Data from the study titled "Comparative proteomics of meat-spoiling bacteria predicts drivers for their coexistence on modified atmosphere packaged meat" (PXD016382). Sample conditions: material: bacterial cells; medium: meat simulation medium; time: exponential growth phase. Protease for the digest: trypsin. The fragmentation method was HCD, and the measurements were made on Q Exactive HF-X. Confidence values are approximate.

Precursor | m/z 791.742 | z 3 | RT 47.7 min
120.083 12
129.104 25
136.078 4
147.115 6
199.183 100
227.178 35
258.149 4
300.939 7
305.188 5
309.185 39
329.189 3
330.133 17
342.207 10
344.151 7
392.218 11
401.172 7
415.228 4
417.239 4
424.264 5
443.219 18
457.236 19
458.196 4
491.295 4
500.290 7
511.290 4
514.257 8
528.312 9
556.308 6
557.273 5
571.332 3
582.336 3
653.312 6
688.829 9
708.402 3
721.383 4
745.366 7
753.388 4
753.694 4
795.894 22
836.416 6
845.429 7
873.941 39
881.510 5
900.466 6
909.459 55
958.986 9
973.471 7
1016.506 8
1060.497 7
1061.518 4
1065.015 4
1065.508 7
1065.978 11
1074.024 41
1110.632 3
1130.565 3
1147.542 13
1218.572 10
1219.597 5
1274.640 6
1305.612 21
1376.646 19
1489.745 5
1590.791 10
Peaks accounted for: [(147.115, "y1"), (305.188, "y3"), (392.218, "y4"), (491.295, "y5"), (721.383, "y7"), (836.416, "y8"), (973.471, "y9"), (1060.497, "y10"), (1147.542, "y11"), (1218.572, "y12"), (1305.612, "y13"), (653.312, "y13^2+"), (1376.646, "y14"), (688.829, "y14^2+"), (1489.745, "y15"), (745.366, "y15^2+"), (1590.791, "y16"), (795.894, "y16^2+"), (845.429, "y17^2+"), (873.941, "y18^2+"), (909.459, "y19^2+"), (958.986, "y20^2+"), (1016.506, "y21^2+"), (1074.024, "y22^2+"), (1130.565, "y23^2+"), (227.178, "b2"), (342.207, "b3"), (457.236, "b4"), (556.308, "b5"), (129.104, "y1-18"), (900.466, "y19-18^2+"), (1065.015, "y22-18^2+"), (1065.508, "y22-17^2+"), (199.183, "a2"), (528.312, "a5"), (258.149, "GVT internal"), (329.189, "AGVT internal"), (330.133, "DDV internal"), (344.151, "IDD internal"), (401.172, "DDVA internal"), (443.219, "IDDV internal")]
Suggested sequence: LIDDVAGVTLASASSHDTEVSGTK (0.99)
Modified residues: none
Monoisotopic mass: 2372.1707 Da
Share of listed intensity explained: 80%
Order not shown by the fragments: T18-E19, G22-T23